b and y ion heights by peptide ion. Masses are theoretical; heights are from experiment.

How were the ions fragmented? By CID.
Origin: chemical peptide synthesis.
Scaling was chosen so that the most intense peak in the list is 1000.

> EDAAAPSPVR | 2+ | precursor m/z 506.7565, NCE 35
555.241 1000 "b6+"; 458.188 300 "b5+"; 626.362 190 "y6+"; 387.151 50 "b4+"; 697.399 50 "y7+"
316.114 40 "b3+"; 371.240 30 "y3+"; 768.436 30 "y8+"; 245.077 20 "b2+"; 442.235 20 "y9++"
642.273 10 "b7+"

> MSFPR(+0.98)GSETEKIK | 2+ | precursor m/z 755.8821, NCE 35
747.425 1000 "y6+"; 573.312 960 "y10++"; 891.478 940 "y8+"; 646.846 320 "y11++"; 1145.616 270 "y10+"
1364.651 70 "b12+"; 690.362 60 "y12++"; 1048.563 50 "y9+"; 388.292 40 "y3+"; 618.382 40 "y5+"
682.829 40 "b12++"; 834.457 40 "y7+"; 260.197 30 "y2+"; 1123.472 30 "b10+"; 620.286 20 "b5+"
893.382 20 "b8+"; 1251.567 20 "b11+"; 366.148 10 "b3+"; 463.201 10 "b4+"; 517.334 10 "y4+"
626.287 10 "b11++"; 677.308 10 "b6+"

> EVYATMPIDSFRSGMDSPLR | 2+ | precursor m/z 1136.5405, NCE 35
472.288 1000 "y4+"; 1800.793 840 "b16+"; 1252.610 520 "y11+"; 626.809 280 "y11++"; 862.409 130 "y8+"
905.444 90 "b8+"; 1072.019 80 "y19++"; 564.266 70 "b5+"; 940.953 60 "y17++"; 1410.672 60 "b12+"
1020.471 50 "b9+"; 1480.721 50 "y13+"; 684.322 40 "y12++"; 695.307 40 "b6+"; 775.377 40 "y7+"
1497.704 40 "b13+"; 1887.825 40 "b17+"; 789.391 30 "y14++"; 1022.485 30 "y18++"; 1577.774 30 "y14+"
385.256 20 "y3+"; 992.943 20 "b18++"; 1018.510 20 "y9+"; 1685.766 20 "b15+"; 463.219 10 "b4+"
718.355 10 "y6+"; 1254.571 10 "b11+"; 1367.637 10 "y12+"; 1809.862 10 "y16+"

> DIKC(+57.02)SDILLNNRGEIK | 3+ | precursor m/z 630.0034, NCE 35
766.398 1000 "y13++"; 830.448 667 "y7+"; 814.907 651 "b14++"; 585.354 492 "y10++"; 602.362 445 "y5+"
686.383 222 "y12++"; 260.197 159 "y2+"; 604.276 143 "b5+"; 719.303 127 "b6+"; 871.449 127 "b15++"
586.803 79 "b10++"; 517.244 64 "b4+"; 943.532 64 "y8+"; 528.812 48 "y9++"; 642.867 48 "y11++"
716.405 48 "y6+"; 832.387 48 "b7+"; 886.988 48 "y15++"; 358.706 32 "y6++"; 473.239 32 "b8++"
945.471 32 "b8+"; 446.261 16 "y4+"; 472.270 16 "y8++"; 529.781 16 "b9++"; 643.824 16 "b11++"
750.385 16 "b13++"

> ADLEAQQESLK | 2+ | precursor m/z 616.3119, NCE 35
972.427 1000 "b9+"; 1085.511 540 "b10+"; 260.197 400 "y2+"; 580.793 290 "y10++"; 803.426 180 "y7+"
604.330 130 "y5+"; 402.217 90 "y7++"; 932.468 70 "y8+"; 429.198 50 "b4+"; 466.738 40 "y8++"
500.235 30 "b5+"; 523.280 30 "y9++"; 300.155 20 "b3+"; 347.229 20 "y3+"; 476.271 20 "y4+"
885.395 20 "b8+"; 302.669 10 "y5++"; 756.352 10 "b7+"

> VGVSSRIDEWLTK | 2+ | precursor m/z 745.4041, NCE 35
1242.648 1000 "b11+"; 814.442 900 "b8+"; 943.484 890 "b9+"; 676.366 540 "y5+"; 1129.564 540 "b10+"
547.324 480 "y4+"; 1343.695 320 "b12+"; 248.160 180 "y2+"; 361.245 120 "y3+"; 672.351 120 "b12++"
695.870 110 "y12++"; 565.285 100 "b10++"; 586.331 80 "b6+"; 621.828 80 "b11++"; 904.477 80 "y7+"
791.393 70 "y6+"; 617.825 60 "y10++"; 667.359 60 "y11++"; 699.415 50 "b7+"; 1234.643 50 "y10+"
530.793 40 "y8++"; 343.198 20 "b4+"; 472.246 20 "b9++"; 1060.579 20 "y8+"; 1147.611 20 "y9+"
574.309 10 "y9++"

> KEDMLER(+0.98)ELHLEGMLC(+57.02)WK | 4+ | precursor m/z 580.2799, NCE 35
708.344 1000 "y11++"; 786.887 950 "y12++"; 617.296 720 "b5+"; 504.212 680 "b4+"; 791.383 630 "b13++"
643.823 540 "y10++"; 606.307 520 "y4+"; 493.223 500 "y3+"; 571.604 480 "b14+++"; 856.903 470 "b14++"
373.673 370 "b6++"; 567.941 360 "y13+++"; 851.408 350 "y13++"; 746.339 310 "b6+"; 518.751 250 "y8++"
309.152 230 "b5++"; 794.369 220 "y6+"; 524.927 210 "y12+++"; 762.872 210 "b12++"; 508.917 190 "b12+++"
303.657 170 "y4++"; 397.688 160 "y6++"; 452.216 150 "b7++"; 573.279 130 "b9++"; 516.737 100 "b8++"
527.924 90 "b13+++"; 724.669 80 "b17+++"; 587.281 70 "y9++"; 609.299 70 "b15+++"; 369.177 60 "y5++"
429.551 60 "y10+++"; 730.672 60 "y17+++"; 258.145 50 "b2+"; 605.636 50 "y14+++"; 698.350 50 "b11++"
737.347 50 "y5+"; 247.115 40 "y3++"; 333.192 40 "y2+"; 641.808 40 "b10++"; 662.643 40 "b16+++"
907.950 40 "y14++"; 252.610 30 "b4++"; 462.209 30 "y7++"; 472.565 30 "y11+++"; 913.445 30 "b15++"
344.827 20 "b8+++"; 465.903 20 "b11+++"; 687.658 20 "y16+++"; 923.411 20 "y7+"; 993.460 20 "b16++"
1036.495 20 "y8+"; 649.316 10 "y15+++"; 1032.467 10 "b8+"; 1282.610 10 "b10+"

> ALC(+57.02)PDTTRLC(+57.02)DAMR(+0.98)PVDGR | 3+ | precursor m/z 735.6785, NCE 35
930.938 1000 "y16++"; 543.289 290 "y5+"; 345.159 180 "b3+"; 831.414 170 "y7+"; 1010.953 170 "y17++"
753.331 90 "b13++"; 700.374 70 "y6+"; 687.811 60 "b12++"; 987.448 50 "b17++"; 723.851 40 "y12++"
652.292 30 "b11++"; 824.898 30 "y14++"; 232.140 20 "y2+"; 594.779 20 "b10++"; 774.375 20 "y13++"
902.451 20 "y8+"; 915.435 20 "b8+"; 929.934 20 "b16++"; 1028.519 20 "b9+"; 347.167 10 "y3+"
416.211 10 "y7++"; 882.412 10 "y15++"; 1017.478 10 "y9+"; 1374.614 10 "b12+"

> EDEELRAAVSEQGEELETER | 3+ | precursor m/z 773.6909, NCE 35
962.443 1000 "y8+"; 1013.490 960 "b9+"; 534.252 950 "y4+"; 653.792 830 "y11++"; 647.336 810 "y5+"
957.932 810 "b17++"; 893.411 730 "b16++"; 836.868 670 "b15++"; 405.209 620 "y3+"; 679.315 500 "b12++"
914.421 390 "b8+"; 545.754 340 "y9++"; 1090.501 340 "y9+"; 707.826 300 "b13++"; 905.421 280 "y7+"
1306.576 270 "y11+"; 703.326 260 "y12++"; 615.286 250 "b11++"; 1008.456 220 "b18++"; 908.955 190 "y16++"
507.249 180 "b9++"; 1229.564 180 "b11+"; 1072.977 170 "b19++"; 852.413 150 "y15++"; 1037.998 150 "y18++"
1100.522 150 "b10+"; 843.384 140 "b7+"; 304.162 130 "y2+"; 738.844 130 "y13++"; 550.765 110 "b10++"
610.276 100 "y10++"; 973.477 90 "y17++"; 1219.544 90 "y10+"; 616.246 80 "b5+"; 457.714 50 "b8++"
481.725 50 "y8++"; 374.119 40 "b3+"; 388.693 40 "y6++"; 503.162 40 "b4+"; 1357.623 40 "b12+"
245.077 30 "b2+"; 1095.511 30 "y19++"; 1405.644 30 "y12+"; 453.214 20 "y7++"; 776.378 20 "y6+"
1414.645 10 "b13+"

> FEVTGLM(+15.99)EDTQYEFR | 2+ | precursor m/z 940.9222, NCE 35
802.867 1000 "y13++"; 614.293 980 "y4+"; 1404.610 980 "y11+"; 923.418 960 "b8+"; 753.332 930 "y12++"
1234.505 720 "y9+"; 322.187 440 "y2+"; 958.427 440 "y7+"; 1087.469 430 "y8+"; 1559.657 350 "b13+"
451.230 340 "y3+"; 1347.589 330 "y10+"; 794.375 320 "b7+"; 843.400 320 "y6+"; 1505.658 320 "y12+"
1267.551 310 "b11+"; 1430.614 270 "b12+"; 742.352 260 "y5+"; 647.340 210 "b6+"; 477.234 180 "b4+"
1038.445 160 "b9+"; 1706.725 160 "b14+"; 376.187 130 "b3+"; 674.298 130 "y10++"; 277.118 120 "b2+"
1139.493 120 "b10+"; 534.256 90 "b5+"; 617.756 80 "y9++"; 702.809 70 "y11++"; 867.388 60 "y14++"
1604.726 60 "y13+"; 479.717 30 "y7++"

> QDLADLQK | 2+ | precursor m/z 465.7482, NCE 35
503.282 1000 "y4+"; 574.320 540 "y5+"; 388.255 370 "y3+"; 687.404 260 "y6+"; 344.205 130 "y6++"
357.177 130 "b3+"; 147.113 120 "y1+"; 244.093 110 "b2+"; 275.171 90 "y2+"; 428.214 70 "b4+"
784.384 70 "b7+"; 802.430 50 "y7+"; 543.241 40 "b5+"; 401.719 30 "y7++"; 656.325 20 "b6+"
287.663 10 "y5++"

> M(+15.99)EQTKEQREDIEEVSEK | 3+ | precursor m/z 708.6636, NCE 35
681.331 1000 "y11++"; 860.423 890 "y14++"; 924.453 600 "y15++"; 831.867 570 "b13++"; 833.425 570 "y7+"
646.283 440 "b10++"; 462.256 370 "y4+"; 809.900 350 "y13++"; 745.852 340 "y12++"; 763.329 340 "b6+"
988.974 320 "y16++"; 881.402 280 "b14++"; 363.187 190 "y3+"; 591.298 190 "y5+"; 767.346 190 "b12++"
617.302 170 "y10++"; 948.452 130 "y8+"; 720.341 120 "y6+"; 405.144 110 "b3+"; 702.825 110 "b11++"
506.192 90 "b4+"; 277.085 80 "b2+"; 634.286 80 "b5+"; 1077.495 60 "y9+"; 276.155 50 "y2+"
524.248 50 "b8++"; 891.388 40 "b7+"; 588.769 30 "b9++"; 296.153 10 "y5++"; 539.251 10 "y9++"
1047.489 10 "b8+"; 1233.596 10 "y10+"; 1291.558 10 "b10+"; 1404.642 10 "b11+"

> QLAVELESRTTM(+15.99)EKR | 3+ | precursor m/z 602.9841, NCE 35
698.348 1000 "y11++"; 783.425 750 "b7+"; 512.764 340 "y8++"; 633.827 340 "y10++"; 577.285 250 "y9++"
747.883 250 "y12++"; 303.214 190 "y2+"; 579.292 50 "y4+"; 752.869 40 "b13++"; 242.150 30 "b2+"
513.783 30 "b9++"; 564.306 30 "b10++"; 839.943 30 "y14++"; 175.119 20 "y1+"; 313.187 20 "b3+"
469.248 20 "y7++"; 680.340 20 "y5+"; 781.387 20 "y6+"; 816.917 20 "b14++"; 432.257 10 "y3+"
541.298 10 "b5+"; 688.348 10 "b12++"

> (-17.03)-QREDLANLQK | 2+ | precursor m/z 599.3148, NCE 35
810.374 1000 "b7+"; 1051.517 870 "b9+"; 923.458 760 "b8+"; 512.210 750 "b4+"; 686.420 610 "y6+"
696.331 510 "b6+"; 625.294 310 "b5+"; 462.233 250 "b8++"; 573.336 190 "y5+"; 502.298 180 "y4+"
388.255 130 "y3+"; 930.489 120 "y8+"; 275.171 100 "y2+"; 801.446 100 "y7+"; 268.140 80 "b2+"
348.669 80 "b6++"; 397.183 60 "b3+"; 405.691 40 "b7++"; 526.262 20 "b9++"; 313.151 10 "b5++"